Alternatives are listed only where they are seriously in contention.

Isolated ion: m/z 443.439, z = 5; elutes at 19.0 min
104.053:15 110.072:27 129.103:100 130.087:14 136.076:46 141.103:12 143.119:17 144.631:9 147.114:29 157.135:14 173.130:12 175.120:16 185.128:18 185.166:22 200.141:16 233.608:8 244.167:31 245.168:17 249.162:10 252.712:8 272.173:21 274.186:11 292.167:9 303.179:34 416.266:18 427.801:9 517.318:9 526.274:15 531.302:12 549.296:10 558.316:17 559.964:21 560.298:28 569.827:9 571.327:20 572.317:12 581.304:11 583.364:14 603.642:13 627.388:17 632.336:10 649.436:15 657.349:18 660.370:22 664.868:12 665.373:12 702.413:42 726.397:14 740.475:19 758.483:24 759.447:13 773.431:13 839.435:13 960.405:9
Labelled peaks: y1 +R at 175.120; y2 +Q at 303.179; y3 +L at 416.266; y4 +T at 517.318; y5 +D at 632.336; y9²⁺ at 569.827; y12²⁺ +NAQ at 726.397; y14²⁺ +PE at 839.435; y14³⁺ at 559.964; y15³⁺ +M at 603.642; y11-H2O²⁺ at 660.370; a2 at 249.162; immonium M at 104.053; immonium H at 110.072; immonium Y at 136.076; y14³⁺ 13C at 560.298
Match: LYKMPENAQHKLQDTLQR (very high)
Chemical formula: C96H157N29O29S; Matched intensity: 31%; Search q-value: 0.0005; Source protein: Stage IV sporulation protein A (DEACI_2607, A0A8S0Y3G1); Measured neutral mass: 2212.159 Da; Order not shown by the fragments: L1-K3, P5-E6, N7-Q9, H10-Q13

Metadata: Biological source: Acididesulfobacillus acetoxydans. Proteins were digested with trypsin. Mass spectrometer Orbitrap Exploris 480, fragmentation HCD.